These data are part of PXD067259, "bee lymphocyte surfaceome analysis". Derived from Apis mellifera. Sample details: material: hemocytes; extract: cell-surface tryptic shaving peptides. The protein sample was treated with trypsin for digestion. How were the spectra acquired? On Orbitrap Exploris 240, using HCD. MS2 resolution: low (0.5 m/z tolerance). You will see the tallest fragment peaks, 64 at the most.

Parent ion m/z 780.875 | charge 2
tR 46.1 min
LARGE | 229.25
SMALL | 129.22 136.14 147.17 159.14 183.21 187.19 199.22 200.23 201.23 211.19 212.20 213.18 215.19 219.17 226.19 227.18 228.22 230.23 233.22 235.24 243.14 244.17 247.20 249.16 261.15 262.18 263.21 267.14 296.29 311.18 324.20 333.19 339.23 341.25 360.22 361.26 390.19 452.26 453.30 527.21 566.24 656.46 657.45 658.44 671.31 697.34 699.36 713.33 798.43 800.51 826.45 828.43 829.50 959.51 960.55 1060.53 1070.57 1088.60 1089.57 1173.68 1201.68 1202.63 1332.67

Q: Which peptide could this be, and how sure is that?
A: VYIGEHEMEIMPL, probability 99%

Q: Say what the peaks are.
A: immonium Y (136.14), y2-H2O (211.19), y2 (229.25), a2 (235.24), b2 (263.21), y3 (360.22), y3 isotope (361.26), b6 (699.36), a7 (800.51), b7 (828.43), b7 isotope (829.50), b8 (959.51), b8 isotope (960.55), a9 (1060.53), b9-H2O (1070.57), b9 (1088.60), b9 isotope (1089.57), a10 (1173.68), b10 (1201.68), b10 isotope (1202.63), b11 (1332.67)

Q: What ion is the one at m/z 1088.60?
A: m/z: 1088.60 | Ion: b9 | Description: the first 9 residues (VYIGEHEME), charge 1+

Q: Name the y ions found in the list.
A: y2 and y3.